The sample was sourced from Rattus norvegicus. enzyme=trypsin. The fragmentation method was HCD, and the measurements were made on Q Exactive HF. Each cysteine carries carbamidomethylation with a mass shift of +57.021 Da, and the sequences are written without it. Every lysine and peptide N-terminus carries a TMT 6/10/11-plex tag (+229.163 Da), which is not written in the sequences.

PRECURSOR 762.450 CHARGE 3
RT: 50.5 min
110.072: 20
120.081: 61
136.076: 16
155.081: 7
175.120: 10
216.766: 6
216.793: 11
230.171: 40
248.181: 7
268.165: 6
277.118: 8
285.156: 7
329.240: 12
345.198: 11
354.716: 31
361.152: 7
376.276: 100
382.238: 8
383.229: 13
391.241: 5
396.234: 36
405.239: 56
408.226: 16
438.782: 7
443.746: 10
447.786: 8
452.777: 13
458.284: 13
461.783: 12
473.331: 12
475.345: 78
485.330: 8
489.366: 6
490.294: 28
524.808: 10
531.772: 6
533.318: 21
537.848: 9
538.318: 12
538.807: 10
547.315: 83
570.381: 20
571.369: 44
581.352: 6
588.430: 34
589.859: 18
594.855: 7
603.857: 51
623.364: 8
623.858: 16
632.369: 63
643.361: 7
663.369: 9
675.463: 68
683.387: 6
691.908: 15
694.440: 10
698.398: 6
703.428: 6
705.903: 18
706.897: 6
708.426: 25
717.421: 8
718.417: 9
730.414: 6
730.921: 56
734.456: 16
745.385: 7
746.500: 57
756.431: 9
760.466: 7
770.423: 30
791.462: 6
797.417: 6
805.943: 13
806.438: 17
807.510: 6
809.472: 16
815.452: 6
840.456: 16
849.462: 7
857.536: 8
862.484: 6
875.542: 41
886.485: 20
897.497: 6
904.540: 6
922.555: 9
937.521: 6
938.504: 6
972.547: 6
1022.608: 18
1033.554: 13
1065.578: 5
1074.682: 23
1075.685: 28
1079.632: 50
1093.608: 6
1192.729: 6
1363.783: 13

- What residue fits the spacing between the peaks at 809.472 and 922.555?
  The match is leucine or isoleucine (L/I): gap 113.083, residue mass 113.084.

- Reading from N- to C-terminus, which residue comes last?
  The residue is lysine (K).

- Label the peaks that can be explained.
  y1 +K: 376.28
y2 +V: 475.35
y3 +L: 588.43
y4 +S: 675.46
y5 +A: 746.50
y6 +E: 875.54
y7 +F: 1022.61
y8 +G: 1079.63
y11 +GNL: 1363.78
b1 +D: 345.20
b2 +I: 458.28
b3 +I: 571.37
b4 +H: 708.43
b4(2+): 354.72
b5 +T: 809.47
b5(2+): 405.24
b6 +I: 922.56
b6(2+): 461.78
b7(2+) +G: 490.29
b8(2+) +N: 547.32
b9(2+) +L: 603.86
b10(2+) +G: 632.37
b11(2+) +F: 705.90
b12(2+) +E: 770.42
b13(2+) +A: 805.94
b14(2+) +S: 849.46
y6-H2O: 857.54
b5-H2O: 791.46
b5-H2O(2+): 396.23
b6-H2O: 904.54
b6-H2O(2+): 452.78
b8-NH3(2+): 538.81
b9-H2O(2+): 594.86
b10-H2O(2+): 623.36
b10-NH3(2+): 623.86
b14-H2O(2+): 840.46
internal FE: 277.12
internal IGN: 285.16
imm. H: 110.07
imm. F: 120.08
cleaved tag: 230.17
b13(2+) M+1: 806.44

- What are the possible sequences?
    DIIHTIGNLGFEASLVK (0.99)